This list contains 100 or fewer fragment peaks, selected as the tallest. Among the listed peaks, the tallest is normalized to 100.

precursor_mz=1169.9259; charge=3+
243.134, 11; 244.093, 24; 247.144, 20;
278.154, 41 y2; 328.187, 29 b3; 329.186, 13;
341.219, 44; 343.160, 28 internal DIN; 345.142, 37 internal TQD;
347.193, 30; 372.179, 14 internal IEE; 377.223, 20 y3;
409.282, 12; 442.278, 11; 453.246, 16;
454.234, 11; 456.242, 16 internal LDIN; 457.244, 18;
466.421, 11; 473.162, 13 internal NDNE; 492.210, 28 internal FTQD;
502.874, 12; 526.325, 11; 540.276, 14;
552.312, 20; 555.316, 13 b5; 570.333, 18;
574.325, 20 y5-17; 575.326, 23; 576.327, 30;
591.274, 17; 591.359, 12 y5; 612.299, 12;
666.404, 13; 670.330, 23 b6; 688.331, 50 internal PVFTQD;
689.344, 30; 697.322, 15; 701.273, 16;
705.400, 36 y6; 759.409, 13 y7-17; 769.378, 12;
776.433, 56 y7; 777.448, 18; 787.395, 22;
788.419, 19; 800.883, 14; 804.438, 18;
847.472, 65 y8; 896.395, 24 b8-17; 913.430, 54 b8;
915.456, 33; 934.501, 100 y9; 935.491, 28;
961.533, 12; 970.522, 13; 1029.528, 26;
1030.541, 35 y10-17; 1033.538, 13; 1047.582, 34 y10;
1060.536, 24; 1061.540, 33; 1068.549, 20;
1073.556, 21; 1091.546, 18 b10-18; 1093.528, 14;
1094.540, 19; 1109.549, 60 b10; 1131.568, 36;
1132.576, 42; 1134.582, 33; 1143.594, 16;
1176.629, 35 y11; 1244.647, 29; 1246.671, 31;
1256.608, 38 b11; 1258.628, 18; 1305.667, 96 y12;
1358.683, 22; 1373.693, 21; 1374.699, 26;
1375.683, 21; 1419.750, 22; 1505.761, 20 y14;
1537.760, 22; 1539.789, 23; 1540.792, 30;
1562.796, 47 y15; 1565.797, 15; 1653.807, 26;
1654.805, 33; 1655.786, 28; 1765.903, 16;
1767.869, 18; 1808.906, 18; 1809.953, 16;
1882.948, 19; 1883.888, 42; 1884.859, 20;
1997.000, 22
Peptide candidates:
1) VLDINDNEPVFTQDVFVGSIEELSAANTLVMK (0.99)
Mass error: +1.9 ppm

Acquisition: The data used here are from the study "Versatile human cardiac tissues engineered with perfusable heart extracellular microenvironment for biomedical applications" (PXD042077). Species of origin: Sus scrofa domesticus. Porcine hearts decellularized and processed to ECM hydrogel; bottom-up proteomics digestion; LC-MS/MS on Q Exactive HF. The sample: material: decellularized heart extracellular matrix hydrogel. Peptides were generated by digestion with trypsin. Data were collected with HCD fragmentation on Q Exactive HF.